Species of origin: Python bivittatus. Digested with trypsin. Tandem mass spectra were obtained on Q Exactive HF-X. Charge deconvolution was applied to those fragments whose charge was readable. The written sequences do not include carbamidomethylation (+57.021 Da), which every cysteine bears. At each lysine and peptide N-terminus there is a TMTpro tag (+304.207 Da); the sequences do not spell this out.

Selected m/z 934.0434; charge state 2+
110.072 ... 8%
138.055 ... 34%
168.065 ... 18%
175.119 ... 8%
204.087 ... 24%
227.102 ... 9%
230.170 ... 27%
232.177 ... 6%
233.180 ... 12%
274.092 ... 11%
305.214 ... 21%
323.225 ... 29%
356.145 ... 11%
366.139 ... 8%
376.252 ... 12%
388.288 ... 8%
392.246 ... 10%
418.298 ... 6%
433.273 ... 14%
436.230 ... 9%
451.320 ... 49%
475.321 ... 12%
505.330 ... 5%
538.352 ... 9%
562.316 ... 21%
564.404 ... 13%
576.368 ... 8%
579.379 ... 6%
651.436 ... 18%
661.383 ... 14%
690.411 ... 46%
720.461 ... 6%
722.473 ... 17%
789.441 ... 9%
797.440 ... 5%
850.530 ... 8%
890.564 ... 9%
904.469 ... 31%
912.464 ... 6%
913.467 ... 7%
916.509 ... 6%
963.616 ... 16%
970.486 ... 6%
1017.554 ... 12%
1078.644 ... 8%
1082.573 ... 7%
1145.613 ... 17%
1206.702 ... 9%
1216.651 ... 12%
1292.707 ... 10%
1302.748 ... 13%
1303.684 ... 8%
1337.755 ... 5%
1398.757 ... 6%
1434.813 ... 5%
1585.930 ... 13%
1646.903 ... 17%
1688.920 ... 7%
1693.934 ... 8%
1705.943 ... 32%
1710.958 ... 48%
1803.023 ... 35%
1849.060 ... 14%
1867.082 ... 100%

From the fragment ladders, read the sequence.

In neutral form, the 2+ precursor at m/z 934.0434 has a mass of 1866.072 Da.

y ladder, read from the C-terminal end, beginning with water plus a proton (19.018):
y1 451.320: +432.302 = K(+304.21)
y2 564.404: +113.084 = L/I
y3 651.436: +87.032 = S
y4 722.473: +71.037 = A
y5 850.530: +128.057 = Q
y6 963.616: +113.086 = L/I
y7 1078.644: +115.028 = D
y8 1206.702: +128.058 = Q
y10 1434.813: +228.111 = a gap (could be D + L/I, or E + V, or M + P, in either order)
What is left from the last y ion to MH+: 432.27 = Q with the terminal +304.21

For the b series, read from the N-terminus and start from a proton (1.007):
b1 433.273: +432.266 = Q with the terminal +304.21
b2 562.316: +129.043 = E
b3 661.383: +99.067 = V
b4 789.441: +128.058 = Q
b5 904.469: +115.028 = D
b6 1017.554: +113.085 = L/I
b7 1145.613: +128.059 = Q
b8 1216.651: +71.038 = A
b9 1303.684: +87.033 = S
Remainder from the last b ion to MH+ minus water: 545.38 = a gap (could be K(+304.21) + L/I, in either order)

The peptide comes out as QEVQDLQASLK, calculated mass 1866.071 Da. Note that the steps do not separate L from I.

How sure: 99%
Explained peaks: cleaved tag (305.21); b1 (433.27); y1 (451.32); b2 (562.32); y2 (564.40); y3 (651.44); b3 (661.38); y4 (722.47); b4 (789.44); y5 (850.53); b5 (904.47); y6 (963.62); b6 (1017.55); y7 (1078.64); b7 (1145.61); y8 (1206.70); b8 (1216.65); b9 (1303.68); b10-H2O (1398.76); y10 (1434.81); p (1867.08)